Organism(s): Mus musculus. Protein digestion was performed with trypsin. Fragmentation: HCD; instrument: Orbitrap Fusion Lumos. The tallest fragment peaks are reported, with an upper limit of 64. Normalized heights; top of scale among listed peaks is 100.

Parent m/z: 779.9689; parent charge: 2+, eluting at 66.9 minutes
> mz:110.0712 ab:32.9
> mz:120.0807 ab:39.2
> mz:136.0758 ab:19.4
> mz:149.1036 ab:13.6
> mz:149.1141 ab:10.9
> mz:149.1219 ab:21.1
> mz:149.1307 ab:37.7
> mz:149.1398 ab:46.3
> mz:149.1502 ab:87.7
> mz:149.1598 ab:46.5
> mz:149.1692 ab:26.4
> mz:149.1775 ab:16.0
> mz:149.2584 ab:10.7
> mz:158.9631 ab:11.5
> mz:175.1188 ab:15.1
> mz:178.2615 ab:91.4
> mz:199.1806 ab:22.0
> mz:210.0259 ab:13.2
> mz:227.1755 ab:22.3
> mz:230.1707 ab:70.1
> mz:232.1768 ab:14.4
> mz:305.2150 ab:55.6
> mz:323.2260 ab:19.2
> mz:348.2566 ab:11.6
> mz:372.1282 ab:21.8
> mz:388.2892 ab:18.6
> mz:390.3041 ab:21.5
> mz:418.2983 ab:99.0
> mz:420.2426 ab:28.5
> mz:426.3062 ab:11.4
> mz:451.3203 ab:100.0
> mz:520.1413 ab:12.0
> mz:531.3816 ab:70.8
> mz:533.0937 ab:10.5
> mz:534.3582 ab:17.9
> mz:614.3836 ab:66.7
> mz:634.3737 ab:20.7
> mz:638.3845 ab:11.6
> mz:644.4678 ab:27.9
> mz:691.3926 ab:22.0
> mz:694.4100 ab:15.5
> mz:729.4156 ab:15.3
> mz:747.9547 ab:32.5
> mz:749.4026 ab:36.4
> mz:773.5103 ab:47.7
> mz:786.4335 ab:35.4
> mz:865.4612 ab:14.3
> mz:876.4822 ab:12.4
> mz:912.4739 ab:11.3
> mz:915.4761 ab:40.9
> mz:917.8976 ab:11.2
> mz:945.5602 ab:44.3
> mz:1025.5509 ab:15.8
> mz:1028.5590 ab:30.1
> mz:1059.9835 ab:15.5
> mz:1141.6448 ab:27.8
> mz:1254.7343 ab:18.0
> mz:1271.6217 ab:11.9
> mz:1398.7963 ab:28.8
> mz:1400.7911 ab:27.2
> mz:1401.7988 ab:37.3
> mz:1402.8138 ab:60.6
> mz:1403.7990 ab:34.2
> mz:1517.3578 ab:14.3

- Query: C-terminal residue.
  The residue is lysine (K).

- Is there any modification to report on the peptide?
  Yes, as follows: a TMTpro tag on the N-terminus and a TMTpro tag on K8.

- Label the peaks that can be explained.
  136.0758 = imm. Y; 305.2150 = intact tag; 390.3041 = a(1); 418.2983 = b(1); 451.3203 = y(1); 531.3816 = b(2); 614.3836 = y(2); 644.4678 = b(3); 729.4156 = y(3); 773.5103 = b(4); 786.4335 = y(4); 915.4761 = y(5); 945.5602 = b(6); 1028.5590 = y(6); 1141.6448 = y(7)

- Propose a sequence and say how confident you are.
  [TMTpro]-LLIEGDYK[TMTpro]
Reliability: 99%

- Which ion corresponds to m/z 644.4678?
  m/z 644.4678 is labelled b(3), which refers to the first 3 residues (LLI), charge 1+.

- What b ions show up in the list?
  b1, b2, b3, b4 and b6.

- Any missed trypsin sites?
  No, none.

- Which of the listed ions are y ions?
  y1, y2, y3, y4, y5, y6 and y7.